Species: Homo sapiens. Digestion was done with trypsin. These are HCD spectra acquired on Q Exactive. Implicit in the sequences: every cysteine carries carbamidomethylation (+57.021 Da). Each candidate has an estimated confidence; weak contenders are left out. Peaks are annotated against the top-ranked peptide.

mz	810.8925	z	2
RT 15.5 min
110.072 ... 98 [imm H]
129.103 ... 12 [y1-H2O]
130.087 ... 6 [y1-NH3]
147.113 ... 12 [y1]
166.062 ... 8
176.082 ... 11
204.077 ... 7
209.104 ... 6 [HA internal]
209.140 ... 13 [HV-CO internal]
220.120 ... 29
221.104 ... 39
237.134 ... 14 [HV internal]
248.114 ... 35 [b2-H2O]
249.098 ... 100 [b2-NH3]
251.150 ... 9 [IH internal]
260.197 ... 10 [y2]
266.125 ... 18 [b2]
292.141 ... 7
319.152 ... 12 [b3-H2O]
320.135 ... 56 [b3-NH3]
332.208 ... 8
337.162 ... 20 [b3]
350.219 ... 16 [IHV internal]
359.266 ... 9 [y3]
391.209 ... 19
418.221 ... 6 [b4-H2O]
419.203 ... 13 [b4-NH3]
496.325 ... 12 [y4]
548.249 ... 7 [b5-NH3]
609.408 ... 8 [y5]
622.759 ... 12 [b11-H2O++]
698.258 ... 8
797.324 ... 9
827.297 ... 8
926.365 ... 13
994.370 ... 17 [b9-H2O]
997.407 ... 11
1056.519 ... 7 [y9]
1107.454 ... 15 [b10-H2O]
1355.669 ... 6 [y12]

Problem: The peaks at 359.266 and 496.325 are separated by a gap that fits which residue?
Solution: Here the gap is 137.059, a match for histidine (H) with its residue mass of 137.059.

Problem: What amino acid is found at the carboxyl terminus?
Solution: Lysine, symbol K.

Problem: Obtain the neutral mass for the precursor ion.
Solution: 1619.770 Da = 2 × (m/z − 1.00728).

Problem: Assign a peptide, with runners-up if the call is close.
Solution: QHAVEGDCDIHVLK, 0.99